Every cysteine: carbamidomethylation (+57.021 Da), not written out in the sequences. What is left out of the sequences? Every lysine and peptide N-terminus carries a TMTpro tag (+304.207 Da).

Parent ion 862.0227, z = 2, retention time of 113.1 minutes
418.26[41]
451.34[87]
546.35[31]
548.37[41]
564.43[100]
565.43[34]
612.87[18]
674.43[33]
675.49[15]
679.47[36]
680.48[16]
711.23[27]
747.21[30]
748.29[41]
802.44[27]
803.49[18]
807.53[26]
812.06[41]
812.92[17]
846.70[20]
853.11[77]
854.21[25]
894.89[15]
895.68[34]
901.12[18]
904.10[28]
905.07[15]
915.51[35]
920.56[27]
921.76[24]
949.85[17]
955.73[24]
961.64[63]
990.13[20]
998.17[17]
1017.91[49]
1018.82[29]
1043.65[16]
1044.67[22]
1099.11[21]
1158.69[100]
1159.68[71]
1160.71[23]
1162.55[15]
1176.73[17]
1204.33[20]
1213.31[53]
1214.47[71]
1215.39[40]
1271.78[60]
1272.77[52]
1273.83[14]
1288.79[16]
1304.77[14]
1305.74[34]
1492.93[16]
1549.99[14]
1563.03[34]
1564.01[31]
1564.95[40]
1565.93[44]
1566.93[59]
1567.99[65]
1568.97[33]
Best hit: LQQELENLK
Posterior probability: 75%
Close rivals: LQQEIENLK, 15%; LQQQLQDIK as its M+1 isotope, 5%
Neutral mass: 1722.031 Da
Fragment annotation for the first candidate: {"b(1)": 418.26, "y(1)": 451.34, "b(2)": 546.35, "y(2)": 564.43, "y(2) isotope": 565.43, "b(3)": 674.43, "b(3) isotope": 675.49, "b(4)": 803.49, "y(4)": 807.53, "p-H2O++": 853.11, "y(5)": 920.56, "y(8)-NH3": 1288.79, "y(8)": 1305.74}

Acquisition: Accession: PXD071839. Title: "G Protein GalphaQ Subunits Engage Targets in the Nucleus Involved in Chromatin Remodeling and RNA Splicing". Source species: Homo sapiens. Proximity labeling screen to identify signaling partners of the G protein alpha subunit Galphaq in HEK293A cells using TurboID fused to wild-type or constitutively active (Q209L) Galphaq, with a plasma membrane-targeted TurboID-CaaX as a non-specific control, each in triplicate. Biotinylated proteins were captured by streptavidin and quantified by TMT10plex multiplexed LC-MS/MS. Conditions of this sample: strain: HEK293A; material: cells; extract: streptavidin pulldown of biotinylated proteins; multiplexed conditions: Galphaq(Q209L)-TurboID, Galphaq(wild type)-TurboID, TurboID-CaaX control. Protease for the digest: trypsin. Which instrument and fragmentation? Orbitrap Fusion and CID. MS2 resolution: low (0.5 m/z tolerance).